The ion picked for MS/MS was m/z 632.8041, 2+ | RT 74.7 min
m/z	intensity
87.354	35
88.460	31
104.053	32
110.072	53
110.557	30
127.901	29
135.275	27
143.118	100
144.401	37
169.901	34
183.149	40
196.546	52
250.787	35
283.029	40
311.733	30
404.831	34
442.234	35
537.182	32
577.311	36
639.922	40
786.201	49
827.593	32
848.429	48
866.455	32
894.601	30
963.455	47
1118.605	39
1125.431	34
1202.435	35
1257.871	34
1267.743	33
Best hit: AVMDGDVITGMR
Match probability: 90%
Alternatives: none
PTMs: none
Elemental formula: C51H89N15O18S2
Precursor mass error: -1.2 ppm
From protein: Ketimine reductase mu-crystallin (CRYM, A0A671WTW6)
Measured neutral mass: 1263.594 Da
Ion assignments:
* 104.05 = Imm-M
* 143.12 = a2
* 577.31 = y5
* 848.43 = y8
* 963.46 = y9

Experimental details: The origin of the sample is Sparus aurata. The sample: material: liver; trial: hypoxia; time: 48 h. The protein sample was treated with trypsin for digestion. Instrument of acquisition: Q Exactive.